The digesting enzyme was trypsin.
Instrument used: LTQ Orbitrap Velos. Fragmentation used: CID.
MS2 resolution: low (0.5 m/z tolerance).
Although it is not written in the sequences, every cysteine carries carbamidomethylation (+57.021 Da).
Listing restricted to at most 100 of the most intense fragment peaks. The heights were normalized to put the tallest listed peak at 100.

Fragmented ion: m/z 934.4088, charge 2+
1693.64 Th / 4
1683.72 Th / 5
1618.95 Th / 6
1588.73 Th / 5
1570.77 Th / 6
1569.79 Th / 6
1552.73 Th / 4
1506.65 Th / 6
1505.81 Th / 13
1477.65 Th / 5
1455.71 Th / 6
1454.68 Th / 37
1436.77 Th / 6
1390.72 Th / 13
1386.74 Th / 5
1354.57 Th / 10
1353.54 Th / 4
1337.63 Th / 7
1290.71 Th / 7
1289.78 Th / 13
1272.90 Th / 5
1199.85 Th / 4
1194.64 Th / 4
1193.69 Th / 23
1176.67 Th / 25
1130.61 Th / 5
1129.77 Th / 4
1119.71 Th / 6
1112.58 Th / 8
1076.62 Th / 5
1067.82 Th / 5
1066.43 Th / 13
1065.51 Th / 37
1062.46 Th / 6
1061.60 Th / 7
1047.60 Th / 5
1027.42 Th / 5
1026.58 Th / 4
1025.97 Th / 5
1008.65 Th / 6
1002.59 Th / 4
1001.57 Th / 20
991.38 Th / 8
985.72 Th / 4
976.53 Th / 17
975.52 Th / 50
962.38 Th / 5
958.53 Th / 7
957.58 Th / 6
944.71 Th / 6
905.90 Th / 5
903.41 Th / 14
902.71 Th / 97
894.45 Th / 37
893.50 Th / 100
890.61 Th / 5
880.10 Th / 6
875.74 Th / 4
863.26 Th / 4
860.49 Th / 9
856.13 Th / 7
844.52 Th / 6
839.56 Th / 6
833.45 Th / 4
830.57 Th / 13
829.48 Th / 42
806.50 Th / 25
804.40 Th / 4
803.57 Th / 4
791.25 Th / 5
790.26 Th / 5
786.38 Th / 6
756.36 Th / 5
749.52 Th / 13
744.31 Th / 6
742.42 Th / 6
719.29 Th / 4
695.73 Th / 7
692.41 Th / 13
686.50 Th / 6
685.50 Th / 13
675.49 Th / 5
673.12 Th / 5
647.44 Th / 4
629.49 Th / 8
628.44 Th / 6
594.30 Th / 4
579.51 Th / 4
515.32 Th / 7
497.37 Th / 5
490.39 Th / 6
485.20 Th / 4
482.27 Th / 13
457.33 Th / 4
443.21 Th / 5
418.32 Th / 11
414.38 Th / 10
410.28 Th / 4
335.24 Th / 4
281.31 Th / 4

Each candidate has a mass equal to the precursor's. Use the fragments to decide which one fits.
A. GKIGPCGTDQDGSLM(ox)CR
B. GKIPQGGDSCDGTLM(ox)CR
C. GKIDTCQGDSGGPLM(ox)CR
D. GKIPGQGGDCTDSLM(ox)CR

The answer is C.

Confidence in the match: very strong, 99%
Assignments: 335.24: y2, 482.27: y3, 692.41: y5, 749.52: y6, 806.50: y7, 893.50: y8, 1008.65: y9, 1065.51: y10, 1193.69: y11, 1353.54: y12, 1454.68: y13, 1569.79: y14, 414.38: b4, 515.32: b5, 675.49: b6, 803.57: b7, 860.49: b8, 975.52: b9, 1119.71: b11, 1176.67: b12, 1386.74: b14, 1047.60: y10-H2O, 1552.73: y14-NH3, 281.31: b3-H2O, 497.37: b5-H2O, 786.38: b7-NH3, 957.58: b9-H2O, 958.53: b9-NH3, 647.44: a6, 1505.81: a15, 894.45: y8 isotope, 976.53: b9 isotope, 1066.43: y10 isotope, 1194.64: y11 isotope, 1455.71: y13 isotope, 1570.77: y14 isotope